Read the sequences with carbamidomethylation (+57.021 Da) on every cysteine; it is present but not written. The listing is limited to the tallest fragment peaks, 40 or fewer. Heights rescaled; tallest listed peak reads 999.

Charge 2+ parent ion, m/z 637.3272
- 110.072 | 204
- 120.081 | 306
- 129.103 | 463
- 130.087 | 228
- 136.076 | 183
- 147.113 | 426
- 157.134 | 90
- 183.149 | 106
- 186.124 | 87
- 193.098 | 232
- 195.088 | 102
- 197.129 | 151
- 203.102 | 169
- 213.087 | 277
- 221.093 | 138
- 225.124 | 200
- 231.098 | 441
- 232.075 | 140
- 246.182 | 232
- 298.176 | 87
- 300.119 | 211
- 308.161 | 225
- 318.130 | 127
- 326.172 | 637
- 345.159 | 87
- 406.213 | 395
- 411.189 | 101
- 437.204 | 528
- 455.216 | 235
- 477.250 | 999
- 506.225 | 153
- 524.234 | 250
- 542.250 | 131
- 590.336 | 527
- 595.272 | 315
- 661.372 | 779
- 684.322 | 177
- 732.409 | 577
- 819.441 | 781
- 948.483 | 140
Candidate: (-17.03)-QLTESAAIACVK 99%
PTMs: cyclisation to pyroglutamate on the N-terminus | Calculated mass: 1272.6384 Da | Bonds covered: 10 of 11 | Source protein: Neurofibromin (NF1, P21359) | Residues whose order the peaks leave open: Q1-L2
Peak assignments: y(1)-H2O+ 129.10; y(1)-NH3+ 130.09; y(1)+ 147.11; a(2)+ 197.13; internal-TE-CO 203.10; internal-TE-H2O 213.09; b(2)+ 225.12; internal-TE 231.10; internal-AC 232.08; y(2)+ 246.18; a(3)+ 298.18; internal-TES-H2O 300.12; b(3)-H2O+ 308.16; internal-TES 318.13; b(3)+ 326.17; internal-IAC 345.16; y(3)+ 406.21; b(4)-H2O+ 437.20; b(4)+ 455.22; y(4)+ 477.25; b(5)-H2O+ 524.23; b(5)+ 542.25; y(5)+ 590.34; b(6)-H2O+ 595.27; y(6)+ 661.37; b(7)+ 684.32; y(7)+ 732.41; y(8)+ 819.44; y(9)+ 948.48

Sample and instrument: The sample was prepared from Homo sapiens. Conditions of this sample: strain: HEK293T; material: cells; method: Q Exactive, data-dependent MS/MS. Proteolysis was carried out with trypsin. Precursors were fragmented using HCD.